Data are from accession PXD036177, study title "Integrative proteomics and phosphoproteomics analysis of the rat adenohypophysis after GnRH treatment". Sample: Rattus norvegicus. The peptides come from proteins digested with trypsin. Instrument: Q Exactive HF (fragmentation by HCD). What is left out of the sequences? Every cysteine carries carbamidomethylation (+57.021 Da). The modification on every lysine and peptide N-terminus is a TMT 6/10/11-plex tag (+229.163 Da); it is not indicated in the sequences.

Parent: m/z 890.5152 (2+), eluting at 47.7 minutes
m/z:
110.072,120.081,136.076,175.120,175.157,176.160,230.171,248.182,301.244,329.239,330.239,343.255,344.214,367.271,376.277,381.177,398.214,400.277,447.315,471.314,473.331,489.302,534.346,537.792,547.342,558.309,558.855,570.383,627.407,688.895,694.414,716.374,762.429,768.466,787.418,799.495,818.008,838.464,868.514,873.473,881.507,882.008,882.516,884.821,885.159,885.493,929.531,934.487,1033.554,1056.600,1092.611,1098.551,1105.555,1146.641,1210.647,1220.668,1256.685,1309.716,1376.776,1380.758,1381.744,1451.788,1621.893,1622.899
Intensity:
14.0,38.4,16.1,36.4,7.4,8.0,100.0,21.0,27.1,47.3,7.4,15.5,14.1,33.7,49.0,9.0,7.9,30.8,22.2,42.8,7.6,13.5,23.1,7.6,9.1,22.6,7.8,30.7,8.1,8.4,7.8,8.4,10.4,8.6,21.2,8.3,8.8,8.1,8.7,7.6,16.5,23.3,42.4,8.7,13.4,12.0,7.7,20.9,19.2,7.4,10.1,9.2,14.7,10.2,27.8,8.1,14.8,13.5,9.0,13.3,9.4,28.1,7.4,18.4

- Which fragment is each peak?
  136.08: imm(Y)
175.12: y1
230.17: whole tag
301.24: a1
329.24: b1
400.28: b2
471.31: b3
570.38: b4
627.41: b5
881.51: prec-H2O++
882.01: prec-NH3++
882.52: prec-NH3++ iso1
929.53: b8
1210.65: y11
1309.72: y12
1380.76: y13
1451.79: y14

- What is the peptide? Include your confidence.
  VAAVGSQSYLSSILR
Chance of being right: 0.99
Probably co-isolated: NVDGTAFVIFGVQDEDKK, 3+, precursor 890.50. Ions: y1 376.28, b3 558.31, b6 787.42, b7 934.49, b8 1033.55, b9 1146.64, y8 1376.78